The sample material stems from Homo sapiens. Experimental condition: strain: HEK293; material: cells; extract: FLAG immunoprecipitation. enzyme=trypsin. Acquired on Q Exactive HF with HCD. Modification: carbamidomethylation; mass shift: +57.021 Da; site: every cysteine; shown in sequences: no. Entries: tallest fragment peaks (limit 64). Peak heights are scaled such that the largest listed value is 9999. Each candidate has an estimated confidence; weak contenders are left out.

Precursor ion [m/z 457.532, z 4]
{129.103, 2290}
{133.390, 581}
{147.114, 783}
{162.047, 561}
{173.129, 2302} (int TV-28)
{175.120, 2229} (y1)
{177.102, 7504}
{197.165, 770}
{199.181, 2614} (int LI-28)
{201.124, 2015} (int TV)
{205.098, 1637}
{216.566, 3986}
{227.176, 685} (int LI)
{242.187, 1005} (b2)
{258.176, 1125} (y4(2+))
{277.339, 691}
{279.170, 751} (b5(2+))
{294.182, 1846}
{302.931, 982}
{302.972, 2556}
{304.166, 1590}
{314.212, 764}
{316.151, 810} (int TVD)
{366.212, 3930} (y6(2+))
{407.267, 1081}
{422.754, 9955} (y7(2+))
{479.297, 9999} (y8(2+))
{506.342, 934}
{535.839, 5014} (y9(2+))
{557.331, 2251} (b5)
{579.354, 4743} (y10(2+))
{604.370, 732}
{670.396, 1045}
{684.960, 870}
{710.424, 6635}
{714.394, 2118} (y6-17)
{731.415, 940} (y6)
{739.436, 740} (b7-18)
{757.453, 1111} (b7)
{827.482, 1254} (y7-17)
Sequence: IKTVDISLILSEAIRR
Reliability: secure
Modifications: none; Formula: C81H147N23O24; Theoretical neutral mass: 1826.0989 Da; Backbone bonds with an ion: 9 of 15; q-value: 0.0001; Species: Homo sapiens; Precursor neutral mass: 1826.099 Da; Order not fixed by the main ion series: I1-K2, T3-D5, S11-E12, A13-R15